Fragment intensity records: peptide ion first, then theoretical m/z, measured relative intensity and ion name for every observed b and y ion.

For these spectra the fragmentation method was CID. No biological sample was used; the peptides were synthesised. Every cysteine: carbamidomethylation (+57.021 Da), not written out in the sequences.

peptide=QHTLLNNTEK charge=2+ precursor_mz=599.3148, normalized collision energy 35
266.125 / 23 [b2] | 276.155 / 2 [y2] | 297.174 / 1 [b5++] | 303.148 / 1 [y5++] | 367.172 / 6 [b3]
377.203 / 9 [y3] | 466.756 / 3 [y8++] | 480.257 / 9 [b4] | 491.246 / 21 [y4] | 526.262 / 20 [b9++]
535.285 / 22 [y9++] | 593.341 / 19 [b5] | 605.289 / 57 [y5] | 707.383 / 1 [b6] | 718.373 / 64 [y6]
821.426 / 3 [b7] | 831.457 / 33 [y7] | 922.474 / 2 [b8] | 932.505 / 100 [y8] | 1051.517 / 14 [b9]
1069.564 / 3 [y9]

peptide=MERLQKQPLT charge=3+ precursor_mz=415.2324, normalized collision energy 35
120.066 / 4 [y1] | 209.099 / 1 [b3++] | 233.150 / 3 [y2] | 261.090 / 4 [b2] | 265.641 / 1 [b4++]
329.671 / 5 [b5++] | 330.202 / 5 [y3] | 357.711 / 1 [y6++] | 393.718 / 3 [b6++] | 457.747 / 4 [b7++]
458.261 / 4 [y4] | 492.303 / 18 [y8++] | 506.274 / 8 [b8++] | 530.276 / 1 [b4] | 556.825 / 81 [y9++]
562.816 / 100 [b9++] | 586.356 / 6 [y5] | 658.334 / 6 [b5] | 714.414 / 1 [y6] | 786.429 / 1 [b6]
827.499 / 1 [y7] | 914.488 / 1 [b7]

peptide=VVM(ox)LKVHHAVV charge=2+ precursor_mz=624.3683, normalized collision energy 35
199.144 / 2 [b2] | 217.155 / 1 [y2] | 281.658 / 1 [y5++] | 288.192 / 1 [y3] | 294.183 / 1 [b5++]
331.193 / 1 [y6++] | 346.180 / 12 [b3] | 395.240 / 1 [y7++] | 412.247 / 1 [b7++] | 425.251 / 10 [y4]
451.782 / 1 [y8++] | 459.264 / 4 [b4] | 480.776 / 10 [b8++] | 516.295 / 68 [b9++] | 525.300 / 18 [y9++]
562.310 / 8 [y5] | 565.829 / 100 [b10++] | 574.834 / 9 [y10++] | 587.359 / 3 [b5] | 661.378 / 7 [y6]
686.427 / 10 [b6] | 789.473 / 6 [y7] | 823.486 / 14 [b7] | 902.557 / 7 [y8] | 960.545 / 5 [b8]
1031.582 / 3 [b9] | 1049.592 / 4 [y9] | 1130.650 / 1 [b10] | 1148.661 / 1 [y10]

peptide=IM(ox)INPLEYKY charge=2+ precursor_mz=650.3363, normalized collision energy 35
182.081 / 1 [y1] | 261.127 / 41 [b2] | 310.176 / 31 [y2] | 358.187 / 2 [y5++] | 374.211 / 18 [b3]
463.735 / 1 [y7++] | 473.239 / 61 [y3] | 488.254 / 29 [b4] | 520.277 / 1 [y8++] | 559.799 / 6 [b9++]
585.307 / 6 [b5] | 593.794 / 13 [y9++] | 602.282 / 23 [y4] | 698.391 / 16 [b6] | 715.366 / 4 [y5]
812.419 / 74 [y6] | 827.433 / 59 [b7] | 926.462 / 61 [y7] | 990.496 / 52 [b8] | 1039.546 / 100 [y8]
1118.591 / 4 [b9] | 1186.581 / 6 [y9]

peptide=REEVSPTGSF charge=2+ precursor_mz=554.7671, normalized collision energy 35
166.086 / 15 [y1] | 253.118 / 12 [y2] | 286.151 / 2 [b2] | 310.140 / 8 [y3] | 349.677 / 1 [b6++]
400.201 / 2 [b7++] | 411.187 / 14 [y4] | 415.194 / 3 [b3] | 472.228 / 100 [b9++] | 508.240 / 79 [y5]
514.262 / 56 [b4] | 595.272 / 48 [y6] | 601.294 / 89 [b5] | 694.341 / 2 [y7] | 698.347 / 1 [b6]
799.394 / 25 [b7] | 823.383 / 1 [y8] | 856.416 / 24 [b8] | 943.448 / 58 [b9] | 952.426 / 1 [y9]

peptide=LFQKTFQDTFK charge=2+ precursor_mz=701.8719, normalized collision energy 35
261.160 / 11 [b2] | 294.181 / 10 [y2] | 383.218 / 2 [b6++] | 389.218 / 16 [b3] | 393.195 / 1 [y6++]
395.229 / 35 [y3] | 447.248 / 1 [b7++] | 504.761 / 2 [b8++] | 507.766 / 3 [y8++] | 510.256 / 19 [y4]
517.313 / 10 [b4] | 555.285 / 20 [b9++] | 571.796 / 29 [y9++] | 618.361 / 15 [b5] | 628.819 / 13 [b10++]
638.314 / 19 [y5] | 645.330 / 46 [y10++] | 765.429 / 7 [b6] | 785.383 / 39 [y6] | 886.430 / 100 [y7]
893.488 / 10 [b7] | 1008.515 / 35 [b8] | 1014.525 / 56 [y8] | 1109.563 / 14 [b9] | 1142.584 / 18 [y9]
1256.631 / 14 [b10] | 1289.652 / 1 [y10]

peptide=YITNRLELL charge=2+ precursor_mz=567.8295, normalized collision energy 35
245.186 / 24 [y2] | 277.155 / 16 [b2] | 322.211 / 1 [y5++] | 374.229 / 4 [y3] | 378.202 / 3 [b3]
379.232 / 1 [y6++] | 381.219 / 1 [b6++] | 429.756 / 2 [y7++] | 445.740 / 18 [b7++] | 486.298 / 2 [y8++]
487.313 / 5 [y4] | 492.245 / 2 [b4] | 502.282 / 100 [b8++] | 643.414 / 2 [y5] | 648.346 / 6 [b5]
757.457 / 6 [y6] | 761.430 / 15 [b6] | 858.504 / 64 [y7] | 890.473 / 58 [b7] | 971.588 / 1 [y8]
1003.557 / 14 [b8]

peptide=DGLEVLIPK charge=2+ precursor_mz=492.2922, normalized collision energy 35
147.113 / 3 [y1] | 173.056 / 1 [b2] | 244.166 / 91 [y2] | 285.205 / 1 [y5++] | 286.140 / 8 [b3]
349.726 / 1 [y6++] | 357.250 / 54 [y3] | 406.268 / 13 [y7++] | 415.182 / 15 [b4] | 434.779 / 2 [y8++]
470.334 / 25 [y4] | 514.251 / 13 [b5] | 569.402 / 35 [y5] | 627.335 / 46 [b6] | 698.445 / 47 [y6]
740.419 / 100 [b7] | 811.529 / 5 [y7] | 837.472 / 3 [b8] | 868.550 / 2 [y8]

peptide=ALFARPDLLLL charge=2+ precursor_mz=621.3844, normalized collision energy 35
185.128 / 1 [b2] | 245.186 / 8 [y2] | 280.171 / 1 [b5++] | 332.197 / 1 [b3] | 358.270 / 1 [y3]
403.234 / 1 [b4] | 442.753 / 1 [b8++] | 471.354 / 1 [y4] | 499.295 / 32 [b9++] | 529.324 / 3 [y9++]
555.837 / 100 [b10++] | 559.335 / 7 [b5] | 585.866 / 1 [y10++] | 586.381 / 1 [y5] | 656.388 / 1 [b6]
683.434 / 6 [y6] | 771.415 / 1 [b7] | 839.535 / 1 [y7] | 884.499 / 5 [b8] | 910.572 / 2 [y8]
997.583 / 39 [b9] | 1057.641 / 3 [y9] | 1110.667 / 4 [b10]

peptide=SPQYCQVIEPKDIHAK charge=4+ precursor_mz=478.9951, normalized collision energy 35
147.113 / 1 [y1] | 178.108 / 1 [y3++] | 185.092 / 2 [b2] | 195.111 / 1 [y5+++] | 218.150 / 1 [y2]
234.650 / 19 [y4++] | 237.810 / 1 [y6+++] | 270.161 / 1 [y7+++] | 292.164 / 1 [y5++] | 313.151 / 1 [b3]
313.175 / 1 [y8+++] | 350.870 / 3 [y9+++] | 355.209 / 1 [y3] | 356.211 / 1 [y6++] | 383.892 / 4 [y10+++]
404.737 / 11 [y7++] | 426.579 / 2 [y11+++] | 468.293 / 5 [y4] | 469.259 / 9 [y8++] | 525.801 / 100 [y9++]
534.277 / 6 [y13+++] | 565.943 / 3 [b14+++] | 575.335 / 47 [y10++] | 583.320 / 2 [y5] | 609.314 / 1 [y15+++]
636.245 / 6 [b5] | 639.364 / 17 [y11++] | 665.827 / 1 [b11++] | 711.415 / 1 [y6] | 719.380 / 1 [y12++]
723.340 / 16 [b12++] | 764.303 / 14 [b6] | 779.882 / 1 [b13++] | 800.911 / 1 [y13++] | 808.468 / 1 [y7]
848.412 / 1 [b14++] | 863.372 / 2 [b7] | 976.456 / 1 [b8] | 1105.498 / 1 [b9]

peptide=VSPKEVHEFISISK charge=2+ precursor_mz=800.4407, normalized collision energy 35
234.145 / 1 [y2] | 284.160 / 1 [b3] | 347.229 / 1 [y3] | 389.216 / 1 [b7++] | 412.232 / 1 [y7++]
412.255 / 1 [b4] | 434.261 / 6 [y4] | 453.738 / 1 [b8++] | 480.761 / 1 [y8++] | 527.272 / 1 [b9++]
530.295 / 1 [y9++] | 541.298 / 4 [b5] | 547.345 / 2 [y5] | 583.814 / 1 [b10++] | 594.817 / 1 [y10++]
627.330 / 2 [b11++] | 640.366 / 4 [b6] | 658.864 / 3 [y11++] | 683.872 / 1 [b12++] | 694.413 / 6 [y6]
707.390 / 100 [y12++] | 727.388 / 2 [b13++] | 750.906 / 13 [y13++] | 777.425 / 3 [b7] | 823.456 / 6 [y7]
906.468 / 3 [b8] | 960.515 / 15 [y8] | 1053.536 / 1 [b9] | 1059.583 / 10 [y9] | 1166.620 / 6 [b10]
1188.626 / 11 [y10] | 1253.652 / 1 [b11] | 1316.721 / 2 [y11] | 1366.737 / 4 [b12] | 1413.774 / 2 [y12]
1453.769 / 1 [b13] | 1500.806 / 1 [y13]

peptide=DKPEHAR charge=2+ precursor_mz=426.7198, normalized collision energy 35
175.119 / 2 [y1] | 244.129 / 8 [b2] | 246.156 / 1 [y2] | 305.159 / 11 [y5++] | 341.182 / 2 [b3]
369.206 / 53 [y6++] | 383.215 / 4 [y3] | 470.225 / 1 [b4] | 512.258 / 3 [y4] | 607.283 / 1 [b5]
609.310 / 100 [y5] | 678.321 / 1 [b6] | 737.405 / 1 [y6]

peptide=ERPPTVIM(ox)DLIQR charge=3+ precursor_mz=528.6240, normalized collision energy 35
152.092 / 1 [y2++] | 175.119 / 13 [y1] | 192.106 / 1 [b3++] | 208.634 / 1 [y3++] | 265.176 / 1 [y4++]
286.151 / 17 [b2] | 291.156 / 1 [b5++] | 303.178 / 37 [y2] | 322.690 / 10 [y5++] | 340.690 / 12 [b6++]
383.204 / 15 [b3] | 396.208 / 48 [y6++] | 397.232 / 63 [b7++] | 416.262 / 87 [y3] | 452.750 / 82 [y7++]
470.750 / 55 [b8++] | 480.257 / 1 [b4] | 502.284 / 14 [y8++] | 529.346 / 1 [y4] | 552.808 / 3 [y9++]
581.304 / 12 [b5] | 584.805 / 100 [b10++] | 601.334 / 1 [y10++] | 641.347 / 51 [b11++] | 644.373 / 83 [y5]
649.860 / 35 [y11++] | 680.373 / 81 [b6] | 705.376 / 43 [b12++] | 727.911 / 3 [y12++] | 791.408 / 99 [y6]
793.457 / 32 [b7] | 904.492 / 15 [y7] | 940.492 / 2 [b8] | 1003.560 / 1 [y8] | 1055.519 / 3 [b9]
1104.608 / 1 [y9] | 1168.603 / 2 [b10] | 1281.687 / 1 [b11]

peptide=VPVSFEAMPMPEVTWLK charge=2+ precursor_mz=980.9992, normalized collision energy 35
296.197 / 1 [b3] | 383.229 / 1 [b4] | 446.276 / 2 [y3] | 502.268 / 1 [y8++] | 530.297 / 1 [b5]
547.324 / 5 [y4] | 616.314 / 1 [y10++] | 646.392 / 2 [y5] | 659.340 / 4 [b6] | 716.354 / 1 [y12++]
730.377 / 11 [b7] | 775.435 / 1 [y6] | 789.888 / 1 [y13++] | 833.404 / 5 [y14++] | 861.417 / 30 [b8]
872.488 / 10 [y7] | 882.939 / 1 [y15++] | 931.465 / 5 [y16++] | 958.470 / 1 [b9] | 1003.528 / 2 [y8]
1089.511 / 6 [b10] | 1100.581 / 100 [y9] | 1186.563 / 1 [b11] | 1231.621 / 20 [y10] | 1302.658 / 15 [y11]
1315.606 / 1 [b12] | 1414.675 / 4 [b13] | 1431.701 / 8 [y12] | 1515.722 / 1 [b14] | 1578.770 / 3 [y13]
1665.802 / 3 [y14] | 1701.802 / 1 [b15] | 1764.870 / 1 [y15] | 1814.886 / 1 [b16]